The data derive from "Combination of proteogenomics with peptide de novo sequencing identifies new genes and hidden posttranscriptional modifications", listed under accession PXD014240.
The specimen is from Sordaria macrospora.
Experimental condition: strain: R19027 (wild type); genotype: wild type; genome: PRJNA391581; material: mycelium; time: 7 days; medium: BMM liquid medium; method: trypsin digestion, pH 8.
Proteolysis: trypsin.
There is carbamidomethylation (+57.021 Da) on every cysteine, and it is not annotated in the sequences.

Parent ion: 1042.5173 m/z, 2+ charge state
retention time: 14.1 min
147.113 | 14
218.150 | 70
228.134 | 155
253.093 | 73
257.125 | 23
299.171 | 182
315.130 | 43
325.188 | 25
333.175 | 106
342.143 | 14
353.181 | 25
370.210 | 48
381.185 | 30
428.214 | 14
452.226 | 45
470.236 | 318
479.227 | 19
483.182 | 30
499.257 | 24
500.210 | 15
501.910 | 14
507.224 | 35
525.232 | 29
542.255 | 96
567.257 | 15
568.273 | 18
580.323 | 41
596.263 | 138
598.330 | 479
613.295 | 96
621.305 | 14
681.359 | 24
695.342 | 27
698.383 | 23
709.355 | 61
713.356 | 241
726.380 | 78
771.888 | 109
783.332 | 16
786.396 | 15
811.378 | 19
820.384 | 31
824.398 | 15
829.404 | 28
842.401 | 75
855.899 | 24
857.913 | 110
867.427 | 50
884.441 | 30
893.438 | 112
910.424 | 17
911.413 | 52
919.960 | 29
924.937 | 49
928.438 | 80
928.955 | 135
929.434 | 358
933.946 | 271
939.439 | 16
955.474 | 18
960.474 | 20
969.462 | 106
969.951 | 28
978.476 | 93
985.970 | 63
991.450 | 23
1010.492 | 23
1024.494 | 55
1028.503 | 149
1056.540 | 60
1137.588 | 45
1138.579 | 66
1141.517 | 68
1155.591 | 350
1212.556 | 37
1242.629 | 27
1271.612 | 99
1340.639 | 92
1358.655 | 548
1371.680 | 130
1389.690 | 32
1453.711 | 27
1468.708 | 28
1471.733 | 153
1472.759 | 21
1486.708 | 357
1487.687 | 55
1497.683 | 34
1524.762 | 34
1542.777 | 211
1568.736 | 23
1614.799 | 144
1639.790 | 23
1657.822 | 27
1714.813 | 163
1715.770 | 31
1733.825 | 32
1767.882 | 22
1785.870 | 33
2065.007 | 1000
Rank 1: LNAAGDAISDKVSEN(deam)KHDAK (confidence 99%)
Modifications: deamidation on N15
Molecular formula: C86H142N26O34
Calculated mass: 2083.0182 Da
Mass error: +0.9 ppm
Explained intensity: 78%
Cleavages seen: 19 of 19
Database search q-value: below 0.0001
Identified fragments:
* 147.113 = y1
* 218.150 = y2
* 228.134 = b2
* 253.093 = int HD
* 257.125 = int NAA
* 299.171 = b3
* 315.130 = int AAGD
* 333.175 = y3
* 353.181 = b4-17
* 370.210 = b4
* 381.185 = int N(deam)KH
* 452.226 = y4-18
* 470.236 = y4
* 525.232 = b6-17
* 542.255 = b6
* 580.323 = y5-18
* 596.263 = b7-17
* 598.330 = y5
* 613.295 = b7
* 695.342 = y6-18
* 698.383 = a8
* 709.355 = b8-17
* 713.356 = y6
* 726.380 = b8
* 771.888 = y14^2+
* 824.398 = y7-18
* 829.404 = y15^2+
* 842.401 = y7
* 857.913 = y16^2+
* 867.427 = b17-18^2+
* 884.441 = y17-18^2+
* 893.438 = y17^2+
* 910.424 = b10-18
* 911.413 = b10-17
* 919.960 = y18-18^2+
* 924.937 = b18-18^2+
* 928.438 = b10
* 928.955 = y18^2+
* 929.434 = y8
* 933.946 = b18^2+
* 969.462 = b19^2+
* 985.970 = y19^2+
* 1010.492 = y9-18
* 1028.503 = y9
* 1056.540 = b11
* 1137.588 = b12-18
* 1138.579 = b12-17
* 1155.591 = b12
* 1242.629 = b13
* 1271.612 = y11
* 1340.639 = y12-18
* 1358.655 = y12
* 1371.680 = b14
* 1453.711 = y13-18
* 1468.708 = b15-18
* 1471.733 = y13
* 1486.708 = b15
* 1524.762 = y14-18
* 1542.777 = y14
* 1614.799 = b16
* 1639.790 = y15-18
* 1657.822 = y15
* 1714.813 = y16
* 1733.825 = b17-18
* 1785.870 = y17